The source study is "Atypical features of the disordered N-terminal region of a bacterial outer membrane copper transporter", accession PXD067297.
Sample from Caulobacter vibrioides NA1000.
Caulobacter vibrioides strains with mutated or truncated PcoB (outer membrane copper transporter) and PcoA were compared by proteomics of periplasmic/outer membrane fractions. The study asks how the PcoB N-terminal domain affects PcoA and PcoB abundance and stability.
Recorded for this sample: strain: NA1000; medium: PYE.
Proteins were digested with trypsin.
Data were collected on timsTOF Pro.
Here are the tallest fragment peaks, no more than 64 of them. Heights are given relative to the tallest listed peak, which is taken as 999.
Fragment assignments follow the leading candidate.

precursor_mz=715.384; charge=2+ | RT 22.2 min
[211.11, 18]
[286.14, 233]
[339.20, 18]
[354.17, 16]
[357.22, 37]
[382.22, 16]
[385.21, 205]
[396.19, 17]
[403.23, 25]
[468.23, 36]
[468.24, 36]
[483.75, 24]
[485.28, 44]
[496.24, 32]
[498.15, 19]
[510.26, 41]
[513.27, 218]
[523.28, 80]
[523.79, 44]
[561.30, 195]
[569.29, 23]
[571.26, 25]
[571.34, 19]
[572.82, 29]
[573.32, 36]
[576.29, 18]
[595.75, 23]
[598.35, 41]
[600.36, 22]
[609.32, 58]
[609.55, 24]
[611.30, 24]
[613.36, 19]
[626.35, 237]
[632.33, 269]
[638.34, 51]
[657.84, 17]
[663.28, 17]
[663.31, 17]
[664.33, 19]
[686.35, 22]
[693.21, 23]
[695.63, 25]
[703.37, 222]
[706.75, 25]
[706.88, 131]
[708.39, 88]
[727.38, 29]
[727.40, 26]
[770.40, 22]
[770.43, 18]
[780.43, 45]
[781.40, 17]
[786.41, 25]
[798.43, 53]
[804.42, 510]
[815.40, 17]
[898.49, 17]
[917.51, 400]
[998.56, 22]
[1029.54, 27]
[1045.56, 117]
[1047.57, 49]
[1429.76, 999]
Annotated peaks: 286.14: b3 | 385.21: b4 | 496.24: b5-NH3 | 513.27: b5 | 523.28: y12++ | 561.30: y7 | 572.82: y13++ | 573.32: y13++ isotope | 598.35: a6 | 609.32: b6-NH3 | 626.35: b6 | 632.33: y8 | 686.35: y9-NH3 | 703.37: y9 | 706.88: p-NH3++ | 727.40: b7 | 780.43: b8-H2O | 781.40: b8-NH3 | 786.41: y10-H2O | 798.43: b8 | 804.42: y10 | 917.51: y11 | 1045.56: y12 | 1429.76: p
Match: VGEVQITAAGAAGSAK (very likely)
Modifications: none | Elemental formula: C60H104N18O22 | Bonds covered: 7 of 15 | Protein: TonB-dependent receptor (CCNA_01859, A0A0H3C8C8) | Protein positions: 39-54 | Organism: Caulobacter vibrioides | Specificity: one end was not made by the enzyme | Stretches of unproven order: V1-E3, G10-K16